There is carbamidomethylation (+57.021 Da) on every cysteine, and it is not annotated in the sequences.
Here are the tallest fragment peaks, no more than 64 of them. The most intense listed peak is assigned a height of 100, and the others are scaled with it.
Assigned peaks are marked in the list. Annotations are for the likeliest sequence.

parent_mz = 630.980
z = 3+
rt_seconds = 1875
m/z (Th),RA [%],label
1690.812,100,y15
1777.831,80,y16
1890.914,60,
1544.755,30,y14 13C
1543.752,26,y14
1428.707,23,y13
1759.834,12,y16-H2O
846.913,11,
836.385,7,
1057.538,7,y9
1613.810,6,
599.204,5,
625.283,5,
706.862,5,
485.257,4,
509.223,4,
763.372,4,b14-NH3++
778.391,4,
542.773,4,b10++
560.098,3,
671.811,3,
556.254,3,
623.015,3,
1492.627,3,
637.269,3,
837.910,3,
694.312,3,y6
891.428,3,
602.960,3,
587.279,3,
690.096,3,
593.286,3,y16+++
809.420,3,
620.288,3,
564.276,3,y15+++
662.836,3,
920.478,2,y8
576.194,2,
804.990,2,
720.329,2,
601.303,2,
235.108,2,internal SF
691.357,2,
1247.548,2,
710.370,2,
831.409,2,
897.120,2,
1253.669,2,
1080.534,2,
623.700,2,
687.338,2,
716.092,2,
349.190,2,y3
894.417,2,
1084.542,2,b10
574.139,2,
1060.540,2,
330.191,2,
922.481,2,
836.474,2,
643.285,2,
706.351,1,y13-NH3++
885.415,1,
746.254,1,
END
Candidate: ISFDGTNVHILTEDMAK
ID confidence: high, 99%
Theoretical neutral mass: 1889.9193 Da; Intensity explained: 61%; Backbone bonds with an ion: 9 of 16; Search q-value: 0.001

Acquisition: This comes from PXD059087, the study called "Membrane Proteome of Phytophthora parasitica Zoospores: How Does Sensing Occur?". The biological material was derived from Phytophthora nicotianae. Sample details: material: zoospore flagella membrane fraction; time: zoospore stage; medium: V8 liquid medium, then 2% water agar for 7 days, zoospores released in water; extract: membrane-enriched (Mem-PER), SDS-PAGE gel band in-gel tryptic digest. Cleaved with trypsin. Spectrometer: timsTOF Pro.